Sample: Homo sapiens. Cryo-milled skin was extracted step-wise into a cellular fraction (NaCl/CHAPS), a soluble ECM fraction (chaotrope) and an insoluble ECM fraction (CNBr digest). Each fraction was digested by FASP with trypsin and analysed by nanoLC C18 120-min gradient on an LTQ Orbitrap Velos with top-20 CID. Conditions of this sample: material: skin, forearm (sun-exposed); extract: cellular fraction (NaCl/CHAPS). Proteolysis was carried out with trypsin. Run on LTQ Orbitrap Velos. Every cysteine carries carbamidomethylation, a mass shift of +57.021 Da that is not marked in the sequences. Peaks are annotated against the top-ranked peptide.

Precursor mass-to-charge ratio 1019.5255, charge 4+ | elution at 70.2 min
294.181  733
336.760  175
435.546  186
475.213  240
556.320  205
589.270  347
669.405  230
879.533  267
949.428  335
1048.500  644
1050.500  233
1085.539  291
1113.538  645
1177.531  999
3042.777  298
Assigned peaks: 294.181 = y2; 556.320 = y4; 669.405 = y5; 879.533 = y7; 949.428 = b8; 475.213 = b8 2+; 1048.500 = b9; 1177.531 = b10; 589.270 = b10 2+; 1113.538 = b10-CH4SO
Possible peptides:
#1 VM[Oxidation]DRPGNYVEPTIVTGLGHDASIAHTETFAPILYVFK (uncertain, 60%)
#2 something unlisted (uncertain, 40%)